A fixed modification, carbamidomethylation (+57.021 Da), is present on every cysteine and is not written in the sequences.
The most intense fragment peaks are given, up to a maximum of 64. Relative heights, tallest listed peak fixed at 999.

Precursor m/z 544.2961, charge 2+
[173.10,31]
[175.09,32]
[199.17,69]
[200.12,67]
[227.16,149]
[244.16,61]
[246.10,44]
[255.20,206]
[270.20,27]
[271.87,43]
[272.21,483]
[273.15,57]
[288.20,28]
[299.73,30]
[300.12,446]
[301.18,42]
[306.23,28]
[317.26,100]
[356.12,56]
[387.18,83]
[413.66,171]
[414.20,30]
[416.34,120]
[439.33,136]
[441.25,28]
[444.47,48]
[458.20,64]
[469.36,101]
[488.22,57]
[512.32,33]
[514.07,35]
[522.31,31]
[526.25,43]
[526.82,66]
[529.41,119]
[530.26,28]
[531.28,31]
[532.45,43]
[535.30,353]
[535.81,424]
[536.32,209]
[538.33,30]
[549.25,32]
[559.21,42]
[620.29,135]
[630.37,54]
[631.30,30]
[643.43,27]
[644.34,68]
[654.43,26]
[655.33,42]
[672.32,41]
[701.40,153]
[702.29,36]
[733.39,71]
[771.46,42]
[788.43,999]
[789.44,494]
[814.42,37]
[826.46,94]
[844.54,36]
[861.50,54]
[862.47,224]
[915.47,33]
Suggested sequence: WLSGDIVAAR, probability 99%
Modifications: none
Elemental formula: C49H78N14O14
Calculated monoisotopic mass: 1086.5822 Da
Error: -4.2 ppm
Species: Prymnesium parvum
Observed mass: 1086.578 Da
Peak assignments:
  175.09 y1
  246.10 y2
  272.21 a2
  300.12 b2
  317.26 y3
  387.18 b3
  416.34 y4
  512.32 y5-NH3
  529.41 y5
  530.26 y5 iso1
  531.28 a5
  535.30 precursor-H2O^2
  559.21 b5
  654.43 b6-H2O
  672.32 b6
  701.40 y7
  702.29 y7 iso1
  788.43 y8
  789.44 y8 iso1
  814.42 a8

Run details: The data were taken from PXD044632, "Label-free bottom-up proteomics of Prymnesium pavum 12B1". The biological material was derived from Prymnesium parvum. Peptides were generated by digestion with trypsin. MS instrument: Orbitrap Fusion | fragmentation: CID. Fragment tolerance: 0.5 m/z.